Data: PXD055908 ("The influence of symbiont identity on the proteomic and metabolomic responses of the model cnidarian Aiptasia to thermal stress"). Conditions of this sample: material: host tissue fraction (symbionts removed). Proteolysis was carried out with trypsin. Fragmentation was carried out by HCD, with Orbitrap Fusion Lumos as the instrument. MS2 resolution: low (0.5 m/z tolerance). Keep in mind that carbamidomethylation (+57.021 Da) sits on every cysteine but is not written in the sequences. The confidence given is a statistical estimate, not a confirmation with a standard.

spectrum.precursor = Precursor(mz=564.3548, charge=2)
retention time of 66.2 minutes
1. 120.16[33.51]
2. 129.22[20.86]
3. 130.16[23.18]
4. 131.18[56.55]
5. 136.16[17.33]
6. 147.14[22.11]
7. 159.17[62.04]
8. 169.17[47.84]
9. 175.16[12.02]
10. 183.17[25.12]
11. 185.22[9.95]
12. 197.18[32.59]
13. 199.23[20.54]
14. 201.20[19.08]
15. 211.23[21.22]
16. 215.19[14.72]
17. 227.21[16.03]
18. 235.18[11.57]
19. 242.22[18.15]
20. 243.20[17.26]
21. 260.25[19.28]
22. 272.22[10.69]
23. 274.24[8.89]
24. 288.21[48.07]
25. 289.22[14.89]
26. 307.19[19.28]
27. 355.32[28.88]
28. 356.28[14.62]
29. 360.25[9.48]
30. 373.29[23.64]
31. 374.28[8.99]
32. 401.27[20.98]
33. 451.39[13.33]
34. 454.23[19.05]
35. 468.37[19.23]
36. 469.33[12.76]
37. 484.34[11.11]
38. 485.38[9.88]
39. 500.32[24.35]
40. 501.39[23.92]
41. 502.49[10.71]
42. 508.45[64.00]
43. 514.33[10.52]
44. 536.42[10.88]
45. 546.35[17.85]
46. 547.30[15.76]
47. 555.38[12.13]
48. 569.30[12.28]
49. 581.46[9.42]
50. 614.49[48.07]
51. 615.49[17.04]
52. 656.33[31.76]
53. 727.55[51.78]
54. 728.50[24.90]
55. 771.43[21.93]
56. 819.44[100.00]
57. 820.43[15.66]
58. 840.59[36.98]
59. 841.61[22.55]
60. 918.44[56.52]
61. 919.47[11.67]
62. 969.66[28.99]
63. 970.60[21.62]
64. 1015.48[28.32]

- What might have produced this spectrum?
  SAELLLQLLK (prob. 0.99)

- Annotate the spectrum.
  129.22 is y1-18; 130.16 is y1-17; 131.18 is a2; 147.14 is y1; 159.17 is b2; 242.22 is y2-18; 260.25 is y2; 288.21 is b3; 355.32 is y3-18; 373.29 is y3; 401.27 is b4; 484.34 is y4-17; 501.39 is y4; 502.49 is y4 iso1; 514.33 is b5; 555.38 is prec-18^2; 614.49 is y5; 615.49 is y5 iso1; 727.55 is y6; 728.50 is y6 iso1; 840.59 is y7; 841.61 is y7 iso1; 969.66 is y8; 970.60 is y8 iso1

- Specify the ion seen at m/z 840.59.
  m/z 840.59 is identified as y7, representing the last 7 residues (LLLQLLK), charge 1+.

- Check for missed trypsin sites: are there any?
  No missed cleavages.